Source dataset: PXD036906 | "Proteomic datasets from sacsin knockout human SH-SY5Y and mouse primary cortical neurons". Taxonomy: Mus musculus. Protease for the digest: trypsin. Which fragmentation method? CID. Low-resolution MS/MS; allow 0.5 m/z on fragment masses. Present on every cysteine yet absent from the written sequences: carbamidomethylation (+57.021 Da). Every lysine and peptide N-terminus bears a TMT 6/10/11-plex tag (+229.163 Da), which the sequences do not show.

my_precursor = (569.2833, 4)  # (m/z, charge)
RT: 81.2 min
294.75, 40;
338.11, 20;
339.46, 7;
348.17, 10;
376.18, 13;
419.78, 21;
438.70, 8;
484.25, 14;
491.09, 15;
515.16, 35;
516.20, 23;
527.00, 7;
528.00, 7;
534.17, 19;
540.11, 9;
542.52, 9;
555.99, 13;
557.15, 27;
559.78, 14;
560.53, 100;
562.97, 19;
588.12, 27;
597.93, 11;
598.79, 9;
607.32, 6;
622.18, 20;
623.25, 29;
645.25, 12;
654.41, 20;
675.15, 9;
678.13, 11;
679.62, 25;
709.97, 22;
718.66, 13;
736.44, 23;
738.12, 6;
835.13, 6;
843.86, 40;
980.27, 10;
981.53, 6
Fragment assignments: 294.75 [y3++]; 338.11 [y4++]; 339.46 [b4++]; 376.18 [y1]; 491.09 [y2]; 515.16 [b3]; 540.11 [y7++]; 588.12 [y3]; 654.41 [y9++]; 675.15 [y4]; 678.13 [b4]; 679.62 [b9++]; 718.66 [y10++]; 736.44 [b10++]; 843.86 [b12++]
Top hit: VADYCENNYIQSPDK
Probability correct: 0.99
Modifications: only the fixed ones
Chemical formula: C93[13C]8H154N22[15N]2O33S
Precursor mass error: +0.0 ppm
Bond coverage: 11 of 14
Precursor neutral mass: 2273.104 Da
Residues the ladder does not order: V1-D3